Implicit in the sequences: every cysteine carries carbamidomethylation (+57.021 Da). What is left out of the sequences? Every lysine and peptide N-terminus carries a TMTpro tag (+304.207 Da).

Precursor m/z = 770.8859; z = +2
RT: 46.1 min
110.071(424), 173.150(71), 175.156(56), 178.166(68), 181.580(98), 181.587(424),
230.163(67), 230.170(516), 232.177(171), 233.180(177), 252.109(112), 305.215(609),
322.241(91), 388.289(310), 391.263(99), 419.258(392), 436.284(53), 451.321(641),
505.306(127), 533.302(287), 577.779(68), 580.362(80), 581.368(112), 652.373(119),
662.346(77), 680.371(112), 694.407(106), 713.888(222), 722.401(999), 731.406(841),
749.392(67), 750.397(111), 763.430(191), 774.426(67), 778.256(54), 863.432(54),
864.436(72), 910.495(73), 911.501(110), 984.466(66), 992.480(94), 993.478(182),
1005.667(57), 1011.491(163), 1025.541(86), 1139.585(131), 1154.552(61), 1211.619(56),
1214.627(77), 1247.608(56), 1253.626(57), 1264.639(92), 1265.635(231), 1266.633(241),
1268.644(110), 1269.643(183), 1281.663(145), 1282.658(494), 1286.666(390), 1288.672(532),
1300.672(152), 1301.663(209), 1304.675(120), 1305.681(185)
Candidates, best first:
* NNFS[+79.9663]NEK	confident
Formula: C51[13C]14H104N13[15N]4O23P | Monoisotopic mass: 1539.7580 Da | Share of listed intensity explained: 24% | Bonds covered: 6 of 6 | Precursor neutral mass: 1539.757 Da
Matched peaks: 451.321 is y1, 305.215 is intact tag, 419.258 is b1, 533.302 is b2, 763.430 is y4-H3PO4, 505.306 is a2, 652.373 is a3, 680.371 is b3, 694.407 is y3, 391.263 is a1, 992.480 is b6-H3PO4, 580.362 is y2, 910.495 is y5-H3PO4, 749.392 is b4-H3PO4, 863.432 is b5-H3PO4

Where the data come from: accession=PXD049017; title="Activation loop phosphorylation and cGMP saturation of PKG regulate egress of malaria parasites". Derived from Plasmodium falciparum 3D7. Experimental condition: strain: 3D7; material: schizonts; treatment: compound 2 for 2 h then washout for 15 min; extract: phosphopeptides (SMOAC TiO2 and Fe-NTA), high pH reversed-phase fraction; tmt mix: PKG-GFP control, pkg T695A and pkg T695E lines (rapamycin treated), 3 biological x 2 technical replicates; fraction: 4. For digestion, trypsin was used. Precursors were fragmented using HCD; instrument: Orbitrap Eclipse.